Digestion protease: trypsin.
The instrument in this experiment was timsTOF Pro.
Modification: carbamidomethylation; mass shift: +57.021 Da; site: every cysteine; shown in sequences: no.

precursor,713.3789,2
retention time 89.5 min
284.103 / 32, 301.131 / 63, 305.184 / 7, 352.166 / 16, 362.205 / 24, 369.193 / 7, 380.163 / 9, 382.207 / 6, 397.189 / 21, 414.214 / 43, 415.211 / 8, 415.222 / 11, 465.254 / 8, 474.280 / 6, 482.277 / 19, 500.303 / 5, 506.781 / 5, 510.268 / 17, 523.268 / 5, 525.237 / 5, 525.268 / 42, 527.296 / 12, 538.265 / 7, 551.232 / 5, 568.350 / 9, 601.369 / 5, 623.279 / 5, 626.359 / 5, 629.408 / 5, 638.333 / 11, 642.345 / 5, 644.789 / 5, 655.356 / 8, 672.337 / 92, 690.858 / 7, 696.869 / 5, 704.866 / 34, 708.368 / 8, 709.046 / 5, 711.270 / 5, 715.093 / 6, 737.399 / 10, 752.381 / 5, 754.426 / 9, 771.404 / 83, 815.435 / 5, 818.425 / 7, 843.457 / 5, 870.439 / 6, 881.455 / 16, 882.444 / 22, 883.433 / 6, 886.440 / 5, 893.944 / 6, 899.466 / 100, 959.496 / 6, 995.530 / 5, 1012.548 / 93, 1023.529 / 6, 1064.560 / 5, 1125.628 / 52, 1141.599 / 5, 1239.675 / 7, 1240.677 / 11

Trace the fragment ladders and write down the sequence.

With m/z 713.3789 and charge 2+, the precursor has a neutral mass of 1424.743 Da.

y series | from C-terminus | start H2O + H+ (19.018):
y(n) 305.184: +286.166 = a gap that this step does not resolve
y(n) 362.205: +57.021 = G
y(n) 525.268: +163.063 = Y
y(n) 672.337: +147.069 = F
y(n) 771.404: +99.067 = V
y(n) 899.466: +128.062 = Q
y(n) 1012.548: +113.082 = L/I
y(n) 1125.628: +113.080 = L/I
y(n) 1239.675: +114.047 = N
Delta mass, final y ion to intact peptide (MH+): 186.08 = W

b series, reading in from the N-terminus, initial value a proton (1.007):
b2 301.131: +300.124 = maybe H + Y, or N + W; order not shown
b3 414.214: +113.083 = L/I
b4 527.296: +113.082 = L/I
b5 655.356: +128.060 = Q
b6 754.426: +99.070 = V
b8 1064.560: +310.134 = maybe F + Y; order not shown

What the steps support is WNLLQVFYG(286.166 Da); they leave the rest open. L is written for L/I.

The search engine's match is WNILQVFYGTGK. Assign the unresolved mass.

Gap 286.166 -> TGK (286.164)
Whole peptide: calculated 1424.745 Da, measured 1424.743.

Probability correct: 99%
Interpreted peaks: y3 (305.184), y4 (362.205), y5 (525.268), y6 (672.337), y7 (771.404), y8 (899.466), y9 (1012.548), y9²⁺ (506.781), y10 (1125.628), y11 (1239.675), b2 (301.131), b3 (414.214), b4 (527.296), b5 (655.356), b6 (754.426), b8 (1064.560), y8-H2O (881.455), y8-NH3 (882.444), y9-NH3 (995.530), b2-NH3 (284.103), b3-NH3 (397.189), b4-NH3 (510.268), b5-NH3 (638.333), b6-NH3 (737.399), p-NH3²⁺ (704.866), int(QVFY) (538.265)